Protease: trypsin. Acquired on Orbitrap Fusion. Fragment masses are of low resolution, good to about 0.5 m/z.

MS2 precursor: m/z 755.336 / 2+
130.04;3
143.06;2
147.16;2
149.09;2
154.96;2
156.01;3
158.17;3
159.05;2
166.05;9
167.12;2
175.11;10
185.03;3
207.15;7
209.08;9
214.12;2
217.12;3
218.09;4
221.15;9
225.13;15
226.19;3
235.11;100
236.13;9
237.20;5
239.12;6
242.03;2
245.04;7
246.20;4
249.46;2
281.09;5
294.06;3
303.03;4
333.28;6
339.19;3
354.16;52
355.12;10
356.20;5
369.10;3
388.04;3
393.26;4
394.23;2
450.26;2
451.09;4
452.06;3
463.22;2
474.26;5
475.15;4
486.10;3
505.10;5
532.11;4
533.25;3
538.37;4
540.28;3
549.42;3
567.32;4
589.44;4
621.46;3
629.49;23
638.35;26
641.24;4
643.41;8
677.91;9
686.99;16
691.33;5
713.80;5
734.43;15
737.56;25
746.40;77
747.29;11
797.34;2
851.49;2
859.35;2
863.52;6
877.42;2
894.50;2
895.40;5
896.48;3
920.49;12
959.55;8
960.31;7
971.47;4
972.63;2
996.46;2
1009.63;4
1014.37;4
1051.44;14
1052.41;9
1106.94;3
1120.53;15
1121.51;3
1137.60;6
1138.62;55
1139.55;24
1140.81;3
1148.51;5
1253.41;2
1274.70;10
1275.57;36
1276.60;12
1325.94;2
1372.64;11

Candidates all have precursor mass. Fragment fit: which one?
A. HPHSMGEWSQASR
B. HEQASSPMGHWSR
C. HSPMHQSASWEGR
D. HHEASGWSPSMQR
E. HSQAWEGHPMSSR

A = HPHSMGEWSQASR.

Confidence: almost certain
Peak annotations: 235.11: b2; 746.40: p-18^2+; 1138.62: y10; 354.16: b3-18; 1275.57: y11; 638.35: y11^2+; 1139.55: y10 isotope; 629.49: y11-18^2+; 686.99: y12^2+; 734.43: y6; 1120.53: y10-18; 1051.44: y9; 920.49: y8; 1276.60: y11 isotope; 1372.64: y12; 355.12: b3-18 isotope; 175.11: y1; 1052.41: y9 isotope; 677.91: y12-18^2+; 207.15: a2; 863.52: y7; 333.28: y3; 158.17: y1-17; 217.12: b2-18